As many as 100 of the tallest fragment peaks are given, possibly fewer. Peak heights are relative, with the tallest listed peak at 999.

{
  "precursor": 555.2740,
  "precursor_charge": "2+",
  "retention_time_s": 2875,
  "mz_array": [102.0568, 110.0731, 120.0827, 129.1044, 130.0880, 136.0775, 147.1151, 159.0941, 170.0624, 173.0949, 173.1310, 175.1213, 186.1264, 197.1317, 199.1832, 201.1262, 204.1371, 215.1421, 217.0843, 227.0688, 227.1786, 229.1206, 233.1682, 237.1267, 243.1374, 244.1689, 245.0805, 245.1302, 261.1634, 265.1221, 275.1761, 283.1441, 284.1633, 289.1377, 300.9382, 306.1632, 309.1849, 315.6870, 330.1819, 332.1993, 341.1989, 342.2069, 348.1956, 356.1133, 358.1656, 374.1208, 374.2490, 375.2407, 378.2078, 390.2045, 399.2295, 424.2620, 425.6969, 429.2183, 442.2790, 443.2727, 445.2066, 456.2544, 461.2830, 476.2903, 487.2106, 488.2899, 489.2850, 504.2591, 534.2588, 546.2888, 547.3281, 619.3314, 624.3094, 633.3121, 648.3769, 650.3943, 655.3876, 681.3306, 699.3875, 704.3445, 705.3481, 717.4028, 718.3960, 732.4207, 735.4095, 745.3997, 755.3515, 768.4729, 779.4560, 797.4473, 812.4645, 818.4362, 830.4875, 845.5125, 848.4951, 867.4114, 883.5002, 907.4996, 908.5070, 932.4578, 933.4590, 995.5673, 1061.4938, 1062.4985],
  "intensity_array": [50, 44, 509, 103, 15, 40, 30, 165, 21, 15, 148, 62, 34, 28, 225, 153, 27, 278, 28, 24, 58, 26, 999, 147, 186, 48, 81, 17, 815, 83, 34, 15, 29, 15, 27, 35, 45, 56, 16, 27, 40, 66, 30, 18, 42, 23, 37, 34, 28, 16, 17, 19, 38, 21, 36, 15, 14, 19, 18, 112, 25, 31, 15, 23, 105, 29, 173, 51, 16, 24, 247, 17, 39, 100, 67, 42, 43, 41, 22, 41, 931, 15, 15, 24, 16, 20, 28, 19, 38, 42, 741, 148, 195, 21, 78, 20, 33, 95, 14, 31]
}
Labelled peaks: 120.08 imm. F, 215.14 a2, 243.14 b2, 159.09 imm. W, 201.13 y2-NH3, 867.41 y8, 534.26 y6, 681.33 y7, 102.06 imm. E, 425.70 y8-NH3++, 275.18 y3, 633.31 b5, 429.22 b3, 390.20 y4
Candidate: IEWFGSN(+0.98)GKA
Confidence: 70%
Neutral mass: 1108.533 Da

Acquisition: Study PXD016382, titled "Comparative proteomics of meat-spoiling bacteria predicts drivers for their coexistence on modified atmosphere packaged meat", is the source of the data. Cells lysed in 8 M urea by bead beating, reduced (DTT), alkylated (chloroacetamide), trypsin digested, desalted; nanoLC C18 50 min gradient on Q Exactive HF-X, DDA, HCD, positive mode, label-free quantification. Experimental condition: material: bacterial cells; medium: meat simulation medium; time: exponential growth phase. Protease: trypsin. The spectra come from Q Exactive HF-X, and fragmentation was by HCD.